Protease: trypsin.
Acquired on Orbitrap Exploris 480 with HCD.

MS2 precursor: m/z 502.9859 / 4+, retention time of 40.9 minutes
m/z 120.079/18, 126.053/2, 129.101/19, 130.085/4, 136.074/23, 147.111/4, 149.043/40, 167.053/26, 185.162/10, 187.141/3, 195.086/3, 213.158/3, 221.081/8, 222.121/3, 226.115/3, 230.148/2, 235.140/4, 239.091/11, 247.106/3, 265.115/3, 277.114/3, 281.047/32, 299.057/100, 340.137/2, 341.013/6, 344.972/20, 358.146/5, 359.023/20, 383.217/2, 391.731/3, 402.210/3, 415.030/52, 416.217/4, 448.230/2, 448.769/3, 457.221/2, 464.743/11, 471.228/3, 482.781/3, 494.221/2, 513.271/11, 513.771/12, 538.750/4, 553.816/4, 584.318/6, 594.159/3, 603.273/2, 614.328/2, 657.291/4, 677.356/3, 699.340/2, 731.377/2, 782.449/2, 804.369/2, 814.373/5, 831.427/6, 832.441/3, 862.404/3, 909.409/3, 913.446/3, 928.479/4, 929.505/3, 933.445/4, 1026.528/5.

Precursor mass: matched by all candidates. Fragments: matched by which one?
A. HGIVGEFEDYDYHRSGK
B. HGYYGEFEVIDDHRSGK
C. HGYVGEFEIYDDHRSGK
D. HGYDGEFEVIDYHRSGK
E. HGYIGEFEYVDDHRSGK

HGYIGEFEYVDDHRSGK (E). Matching b and y ions: 4 for A, 8 for B, 7 for C, 5 for D and 13 for E.

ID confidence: 0.99
Fragment annotation: 147.111 y1 | 584.318 y5 | 699.340 y6 | 814.373 y7 | 913.446 y8 | 457.221 y8^2+ | 538.750 y9^2+ | 603.273 y10^2+ | 195.086 b2 | 358.146 b3 | 471.228 b4 | 657.291 b6 | 804.369 b7 | 129.101 y1-H2O | 130.085 y1-NH3 | 340.137 b3-H2O | 120.079 imm. F | 136.074 imm. Y